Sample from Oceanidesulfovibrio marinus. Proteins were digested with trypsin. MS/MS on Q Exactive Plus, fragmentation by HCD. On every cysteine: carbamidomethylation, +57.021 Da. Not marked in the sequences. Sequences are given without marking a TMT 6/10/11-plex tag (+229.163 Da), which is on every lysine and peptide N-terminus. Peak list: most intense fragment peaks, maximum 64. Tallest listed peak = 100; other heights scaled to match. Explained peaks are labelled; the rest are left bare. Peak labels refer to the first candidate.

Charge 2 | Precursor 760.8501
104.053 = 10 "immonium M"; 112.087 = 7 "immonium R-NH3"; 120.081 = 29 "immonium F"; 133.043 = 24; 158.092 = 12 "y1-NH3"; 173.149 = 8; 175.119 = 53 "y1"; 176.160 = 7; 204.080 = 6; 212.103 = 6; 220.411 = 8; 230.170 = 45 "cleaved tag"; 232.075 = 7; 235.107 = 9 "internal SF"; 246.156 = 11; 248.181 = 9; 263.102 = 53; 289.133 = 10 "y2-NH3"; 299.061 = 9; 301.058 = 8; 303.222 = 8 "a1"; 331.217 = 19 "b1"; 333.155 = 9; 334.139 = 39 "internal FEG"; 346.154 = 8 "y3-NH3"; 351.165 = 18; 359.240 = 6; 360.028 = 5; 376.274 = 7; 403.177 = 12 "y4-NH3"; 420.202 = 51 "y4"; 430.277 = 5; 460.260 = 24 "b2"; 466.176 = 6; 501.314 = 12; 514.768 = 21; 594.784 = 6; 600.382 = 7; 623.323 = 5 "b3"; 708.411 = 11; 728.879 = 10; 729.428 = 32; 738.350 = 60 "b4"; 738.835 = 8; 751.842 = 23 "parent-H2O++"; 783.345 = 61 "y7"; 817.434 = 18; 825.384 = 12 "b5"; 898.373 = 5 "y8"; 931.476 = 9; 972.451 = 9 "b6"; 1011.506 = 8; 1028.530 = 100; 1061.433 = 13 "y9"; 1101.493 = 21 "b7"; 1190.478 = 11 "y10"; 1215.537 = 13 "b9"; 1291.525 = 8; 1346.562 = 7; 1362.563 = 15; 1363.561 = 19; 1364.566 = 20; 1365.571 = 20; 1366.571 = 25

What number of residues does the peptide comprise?
Residue count: 11.

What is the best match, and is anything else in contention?
  TEYDSFEGGMR, 99%

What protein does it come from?
Deoxyguanosinetriphosphate triphosphohydrolase (E8L03_12505, A0ABX6NGE6), residues 177 to 187.

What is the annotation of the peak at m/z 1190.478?
The signal at m/z 1190.478 corresponds to y10, namely the last 10 residues (EYDSFEGGMR), charge 1+.

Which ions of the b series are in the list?
b1, b2, b3, b4, b5, b6, b7 and b9.

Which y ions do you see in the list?
y1, y4, y7, y8, y9 and y10.